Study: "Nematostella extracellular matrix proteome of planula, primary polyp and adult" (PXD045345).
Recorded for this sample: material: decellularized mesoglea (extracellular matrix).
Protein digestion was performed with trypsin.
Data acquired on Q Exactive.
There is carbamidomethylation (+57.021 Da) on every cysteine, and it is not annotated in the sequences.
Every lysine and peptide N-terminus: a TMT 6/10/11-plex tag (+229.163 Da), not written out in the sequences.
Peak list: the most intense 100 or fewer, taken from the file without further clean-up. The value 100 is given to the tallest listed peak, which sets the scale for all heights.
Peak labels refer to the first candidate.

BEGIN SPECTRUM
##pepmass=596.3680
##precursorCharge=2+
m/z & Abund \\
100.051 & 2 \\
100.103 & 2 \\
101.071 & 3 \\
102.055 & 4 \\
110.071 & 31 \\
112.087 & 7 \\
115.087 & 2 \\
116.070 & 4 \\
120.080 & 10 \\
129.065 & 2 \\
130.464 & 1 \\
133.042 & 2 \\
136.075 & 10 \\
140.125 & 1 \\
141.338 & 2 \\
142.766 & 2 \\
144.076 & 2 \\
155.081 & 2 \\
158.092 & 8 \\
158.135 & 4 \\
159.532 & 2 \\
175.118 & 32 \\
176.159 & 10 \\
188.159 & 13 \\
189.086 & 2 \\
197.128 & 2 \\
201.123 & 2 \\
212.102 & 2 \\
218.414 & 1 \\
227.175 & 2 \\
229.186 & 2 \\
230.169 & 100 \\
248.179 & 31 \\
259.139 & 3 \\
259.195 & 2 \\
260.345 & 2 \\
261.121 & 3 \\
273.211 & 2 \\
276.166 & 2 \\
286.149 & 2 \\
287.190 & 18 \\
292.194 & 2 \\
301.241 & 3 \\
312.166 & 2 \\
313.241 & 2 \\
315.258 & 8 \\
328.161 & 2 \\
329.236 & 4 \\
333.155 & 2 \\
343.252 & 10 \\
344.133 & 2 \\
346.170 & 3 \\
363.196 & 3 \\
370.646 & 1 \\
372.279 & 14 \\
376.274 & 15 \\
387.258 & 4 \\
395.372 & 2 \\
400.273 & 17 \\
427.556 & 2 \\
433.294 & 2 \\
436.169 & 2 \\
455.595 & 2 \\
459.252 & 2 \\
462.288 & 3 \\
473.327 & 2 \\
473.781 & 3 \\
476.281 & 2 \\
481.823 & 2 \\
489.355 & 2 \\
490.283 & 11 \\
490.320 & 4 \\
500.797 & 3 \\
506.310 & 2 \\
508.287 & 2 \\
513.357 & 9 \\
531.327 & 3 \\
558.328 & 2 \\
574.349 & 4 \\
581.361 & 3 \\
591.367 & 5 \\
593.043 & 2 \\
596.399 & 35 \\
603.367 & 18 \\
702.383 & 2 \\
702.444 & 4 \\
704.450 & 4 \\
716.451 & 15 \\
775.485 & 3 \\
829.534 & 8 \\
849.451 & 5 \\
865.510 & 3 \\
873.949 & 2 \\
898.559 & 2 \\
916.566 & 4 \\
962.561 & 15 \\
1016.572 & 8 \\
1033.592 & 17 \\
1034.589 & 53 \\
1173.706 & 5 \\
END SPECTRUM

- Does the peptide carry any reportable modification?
  No modifications to list.

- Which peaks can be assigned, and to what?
  112.087 = Imm-R-NH3, 136.075 = Imm-Y, 158.092 = y_1-NH3, 175.118 = y_1, 230.169 = whole tag, 259.139 = y_2-NH3, 276.166 = y_2, 346.170 = y_3-NH3, 363.196 = y_3, 459.252 = y_4-NH3, 462.288 = a_2, 476.281 = y_4, 490.283 = b_2, 603.367 = b_3, 702.444 = y_6, 716.451 = b_4, 829.534 = b_5, 865.510 = y_7, 898.559 = b_6-H2O, 916.566 = b_6

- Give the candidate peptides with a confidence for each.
  PYILISTR
Match probability: 99%